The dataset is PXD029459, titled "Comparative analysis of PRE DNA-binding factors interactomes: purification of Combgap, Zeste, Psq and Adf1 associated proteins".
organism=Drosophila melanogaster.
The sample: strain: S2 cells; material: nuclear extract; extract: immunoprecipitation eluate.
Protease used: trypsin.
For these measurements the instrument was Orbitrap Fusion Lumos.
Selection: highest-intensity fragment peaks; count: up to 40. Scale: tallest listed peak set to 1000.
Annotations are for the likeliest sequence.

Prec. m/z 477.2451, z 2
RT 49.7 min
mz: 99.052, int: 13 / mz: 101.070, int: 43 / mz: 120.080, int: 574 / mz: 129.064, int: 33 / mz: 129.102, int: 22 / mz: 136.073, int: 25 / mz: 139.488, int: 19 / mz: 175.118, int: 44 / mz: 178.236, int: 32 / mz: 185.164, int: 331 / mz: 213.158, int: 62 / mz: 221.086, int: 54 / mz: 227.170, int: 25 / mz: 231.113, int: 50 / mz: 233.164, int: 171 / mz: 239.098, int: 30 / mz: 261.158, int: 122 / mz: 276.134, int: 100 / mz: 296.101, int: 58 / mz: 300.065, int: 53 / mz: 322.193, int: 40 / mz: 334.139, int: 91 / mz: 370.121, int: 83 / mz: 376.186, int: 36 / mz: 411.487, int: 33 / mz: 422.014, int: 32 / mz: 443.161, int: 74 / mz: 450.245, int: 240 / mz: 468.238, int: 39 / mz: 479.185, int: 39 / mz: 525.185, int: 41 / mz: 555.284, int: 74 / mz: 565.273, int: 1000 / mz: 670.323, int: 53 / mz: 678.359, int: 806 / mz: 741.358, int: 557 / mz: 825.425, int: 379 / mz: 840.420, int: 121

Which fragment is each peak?
175.12,y1 +R
322.19,y2 +F
450.25,y3 +Q
565.27,y4 +D
678.36,y5 +L
825.43,y6 +F
129.06,b2 +GA
276.13,b3 +F
101.07,a2
468.24,precursor-H2O 2+
233.16,internal-FL-CO
261.16,internal-FL
376.19,internal-FLD
120.08,imm(F)

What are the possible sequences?
GAFLDQFR (firm)

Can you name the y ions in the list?
y1, y2, y3, y4, y5 and y6.